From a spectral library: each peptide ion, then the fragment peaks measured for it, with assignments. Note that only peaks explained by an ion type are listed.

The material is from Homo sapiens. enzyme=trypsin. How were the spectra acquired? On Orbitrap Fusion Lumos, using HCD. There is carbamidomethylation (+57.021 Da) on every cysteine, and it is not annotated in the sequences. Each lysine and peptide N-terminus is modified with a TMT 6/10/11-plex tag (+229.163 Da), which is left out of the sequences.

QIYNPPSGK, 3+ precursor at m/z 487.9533
  136.08 (49%) [imm Y]
  230.17 (60%) [cleaved tag]
  278.11 (7%) [int. YN]
  282.15 (11%) [int. PPS]
  309.19 (34%) [y4²⁺]
  330.23 (10%) [a1]
  357.72 (41%) [y5²⁺]
  358.23 (74%) [b1]
  376.28 (46%) [y1]
  433.30 (30%) [y2]
  443.32 (16%) [a2]
  471.31 (80%) [b2]
  520.33 (67%) [y3]
  599.37 (8%) [y4-H2O]
  606.38 (11%) [a3]
  617.38 (100%) [y4]
  634.38 (48%) [b3]
  714.43 (16%) [y5]
  720.42 (13%) [a4]
  748.42 (71%) [b4]
Probability: 0.99

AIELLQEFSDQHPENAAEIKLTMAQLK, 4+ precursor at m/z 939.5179
  110.07 (32%) [imm H]
  120.08 (12%) [imm F]
  230.17 (26%) [cleaved tag]
  376.28 (20%) [y1]
  414.29 (8%) [b2]
  489.36 (10%) [y2]
  543.33 (26%) [b3]
  656.42 (33%) [b4]
  688.45 (9%) [y4]
  769.50 (29%) [b5]
  819.49 (13%) [y5]
  820.93 (16%) [b12²⁺]
  897.56 (18%) [b6]
  920.53 (13%) [y6]
  935.26 (14%) [precursor-NH3⁴⁺]
  935.51 (26%) [precursor-NH3⁴⁺ iso1]
  935.77 (22%) [precursor-NH3⁴⁺ iso2]
  945.06 (14%) [y13²⁺]
  1026.60 (29%) [b7]
  1049.09 (8%) [y15-H2O²⁺]
  1049.61 (8%) [y15-NH3²⁺]
  1058.12 (100%) [y15²⁺]
  1173.66 (10%) [b8]
  1375.72 (19%) [b10]
  1503.79 (15%) [b11]
Probability: 0.99

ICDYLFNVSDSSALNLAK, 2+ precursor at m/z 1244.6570
  120.08 (7%) [imm F]
  230.17 (67%) [cleaved tag]
  315.26 (13%) [a1]
  343.25 (30%) [b1]
  376.28 (53%) [y1]
  447.31 (28%) [y2]
  503.28 (14%) [b2]
  560.40 (18%) [y3]
  618.31 (100%) [b3]
  674.44 (37%) [y4]
  781.37 (58%) [b4]
  787.53 (19%) [y5]
  894.46 (66%) [b5]
  945.60 (13%) [y7]
  1032.63 (34%) [y8]
  1041.52 (36%) [b6]
  1155.57 (42%) [b7]
  1234.68 (26%) [y10]
  1235.66 (19%) [precursor-H2O²⁺]
  1254.63 (25%) [b8]
Probability: 0.99

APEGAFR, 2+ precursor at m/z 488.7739
  120.08 (36%) [imm F]
  158.09 (18%) [y1-NH3]
  175.12 (46%) [y1]
  230.17 (100%) [cleaved tag]
  273.21 (28%) [a1]
  284.13 (7%) [int. PEG]
  301.21 (39%) [b1]
  305.16 (10%) [y2-NH3]
  355.16 (10%) [int. PEGA]
  450.25 (32%) [y4]
  527.30 (13%) [b3]
  584.33 (28%) [b4]
  627.37 (22%) [a5]
  655.36 (39%) [b5]
  659.32 (10%) [y6-NH3]
  676.34 (42%) [y6]
Probability: 0.99

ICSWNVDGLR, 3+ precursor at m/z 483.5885
  158.09 (10%) [y1-NH3]
  159.09 (100%) [imm W]
  175.12 (30%) [y1]
  230.17 (31%) [cleaved tag]
  315.26 (14%) [a1]
  343.26 (37%) [b1]
  345.23 (99%) [y3]
  443.23 (7%) [y4-NH3]
  460.25 (52%) [y4]
  475.29 (10%) [a2]
  503.29 (69%) [b2]
  559.32 (32%) [y5]
  562.32 (36%) [a3]
  572.31 (16%) [b3-H2O]
  590.32 (78%) [b3]
  656.34 (26%) [y6-NH3]
  673.36 (52%) [y6]
  748.40 (14%) [a4]
  776.39 (13%) [b4]
  890.44 (22%) [b5]
Probability: 0.99

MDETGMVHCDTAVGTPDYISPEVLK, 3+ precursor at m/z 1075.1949
  110.07 (35%) [imm H]
  230.17 (81%) [cleaved tag]
  376.27 (48%) [y1]
  489.35 (28%) [y2]
  565.76 (25%) [b8²⁺]
  703.29 (55%) [b10²⁺]
  744.81 (100%) [b11-H2O²⁺]
  753.81 (78%) [b11²⁺]
  780.33 (49%) [b12-H2O²⁺]
  789.33 (94%) [b12²⁺]
  814.52 (76%) [y5]
  838.87 (23%) [b13²⁺]
  894.39 (51%) [b6]
  901.55 (90%) [y6]
  908.90 (30%) [b15-H2O²⁺]
  993.46 (88%) [b7]
  1389.77 (43%) [y10]
Probability: 0.99